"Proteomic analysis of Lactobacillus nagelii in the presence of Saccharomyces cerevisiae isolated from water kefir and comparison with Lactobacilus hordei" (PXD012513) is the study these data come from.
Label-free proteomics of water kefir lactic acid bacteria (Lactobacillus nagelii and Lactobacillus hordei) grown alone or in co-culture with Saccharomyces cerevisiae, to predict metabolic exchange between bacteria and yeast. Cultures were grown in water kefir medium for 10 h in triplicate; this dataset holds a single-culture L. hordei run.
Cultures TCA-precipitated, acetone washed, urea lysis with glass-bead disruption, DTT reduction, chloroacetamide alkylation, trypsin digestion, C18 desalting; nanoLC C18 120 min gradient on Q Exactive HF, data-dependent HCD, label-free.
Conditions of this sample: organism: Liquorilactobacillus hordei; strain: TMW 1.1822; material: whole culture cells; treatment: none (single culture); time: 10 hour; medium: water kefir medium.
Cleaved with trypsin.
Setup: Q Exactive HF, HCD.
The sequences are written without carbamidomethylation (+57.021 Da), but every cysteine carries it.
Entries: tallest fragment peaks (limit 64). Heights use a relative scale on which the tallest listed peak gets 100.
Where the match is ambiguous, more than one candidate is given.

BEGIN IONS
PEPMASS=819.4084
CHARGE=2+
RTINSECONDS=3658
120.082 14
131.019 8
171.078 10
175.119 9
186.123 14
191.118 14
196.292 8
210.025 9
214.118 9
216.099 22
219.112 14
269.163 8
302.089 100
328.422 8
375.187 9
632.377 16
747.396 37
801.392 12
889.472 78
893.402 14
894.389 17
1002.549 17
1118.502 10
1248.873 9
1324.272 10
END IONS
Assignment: SQYEQIAAN(deam)ALATTR
Reliability: 0.90
Lower-ranked matches: nothing close
Theoretical neutral mass: 1636.8057 Da | Intensity explained: 37% | Cleavages seen: 6 of 14 | Protein's organism: Liquorilactobacillus hordei
Peak labels: 889.472 -> y_9 | 747.396 -> y_7 | 216.099 -> b_2 | 1002.549 -> y_10 | 632.377 -> y_6 | 175.119 -> y_1